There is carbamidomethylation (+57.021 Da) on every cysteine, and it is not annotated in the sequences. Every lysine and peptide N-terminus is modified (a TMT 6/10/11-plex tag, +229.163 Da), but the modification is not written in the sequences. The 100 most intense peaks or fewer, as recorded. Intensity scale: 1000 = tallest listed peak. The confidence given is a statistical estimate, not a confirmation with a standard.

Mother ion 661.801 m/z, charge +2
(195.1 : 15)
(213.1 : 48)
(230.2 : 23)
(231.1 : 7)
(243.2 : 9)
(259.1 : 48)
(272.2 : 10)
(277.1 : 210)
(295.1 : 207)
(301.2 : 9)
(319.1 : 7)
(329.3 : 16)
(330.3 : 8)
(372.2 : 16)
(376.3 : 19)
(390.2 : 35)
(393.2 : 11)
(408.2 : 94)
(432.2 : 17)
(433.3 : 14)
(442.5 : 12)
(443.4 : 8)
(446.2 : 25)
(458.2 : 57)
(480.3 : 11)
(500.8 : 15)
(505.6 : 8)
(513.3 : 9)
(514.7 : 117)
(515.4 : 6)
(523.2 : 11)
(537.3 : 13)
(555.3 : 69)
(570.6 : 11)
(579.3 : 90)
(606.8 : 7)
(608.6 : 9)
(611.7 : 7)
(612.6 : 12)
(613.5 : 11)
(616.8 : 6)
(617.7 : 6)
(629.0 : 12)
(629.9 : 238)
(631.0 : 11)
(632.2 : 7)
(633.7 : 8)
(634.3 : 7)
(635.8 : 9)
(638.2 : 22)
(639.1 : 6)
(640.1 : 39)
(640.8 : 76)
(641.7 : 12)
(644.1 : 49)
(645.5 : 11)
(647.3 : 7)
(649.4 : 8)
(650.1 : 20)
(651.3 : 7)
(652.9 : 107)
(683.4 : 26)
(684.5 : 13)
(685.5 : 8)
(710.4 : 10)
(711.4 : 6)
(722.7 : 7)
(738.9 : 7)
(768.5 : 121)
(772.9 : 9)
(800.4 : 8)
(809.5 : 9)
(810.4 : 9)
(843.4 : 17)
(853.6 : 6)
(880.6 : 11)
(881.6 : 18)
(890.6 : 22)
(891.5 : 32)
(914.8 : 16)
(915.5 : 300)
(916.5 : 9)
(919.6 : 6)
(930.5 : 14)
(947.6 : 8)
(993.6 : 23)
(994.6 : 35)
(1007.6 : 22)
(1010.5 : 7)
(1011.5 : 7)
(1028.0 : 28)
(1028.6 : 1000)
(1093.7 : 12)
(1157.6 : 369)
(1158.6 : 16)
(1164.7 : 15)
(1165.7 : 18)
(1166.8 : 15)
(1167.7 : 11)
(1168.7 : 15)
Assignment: YSCQFIEM[Oxidation]
Confidence: high
Mods: oxidation on M8
Molecular formula: C55[13C]4H88N11[15N]O18S2
Calculated mass: 1321.5886 Da
Explained intensity: 60%
Backbone bonds with an ion: 5 of 7
From protein: ATP-citrate synthase (ACLY, P53396)
Residues: 885-892
Species: Homo sapiens
Measured neutral mass: 1321.587 Da
Cleavage: one end was not made by the enzyme
Residues the ladder does not order: Y1-C3
Fragment assignments:
m/z 277.1: y2-18
m/z 295.1: y2
m/z 390.2: y3-18
m/z 408.2: y3
m/z 555.3: y4
m/z 652.9: precursor-18^2+
m/z 683.4: y5
m/z 684.5: y5 M+1
m/z 768.5: b4
m/z 915.5: b5
m/z 916.5: b5 M+1
m/z 1028.6: b6
m/z 1157.6: b7
m/z 1158.6: b7 M+1

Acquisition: The sample originates from Homo sapiens. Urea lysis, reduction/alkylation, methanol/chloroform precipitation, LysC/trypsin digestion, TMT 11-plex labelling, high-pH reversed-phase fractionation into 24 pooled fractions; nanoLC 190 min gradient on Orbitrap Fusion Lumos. Recorded for this sample: run type: fraction series; strain: Jurkat; material: cells; health: T-cell acute lymphoblastic leukemia cell line; time: 4 hours; tmt channels: vehicle (DMSO) x3, ALV1 1 µM, ALV2 1 µM; fraction: 16. Protease used: trypsin. Mass spectrometer: Orbitrap Fusion Lumos. Fragmentation method: CID. Fragment masses are of low resolution, good to about 0.5 m/z.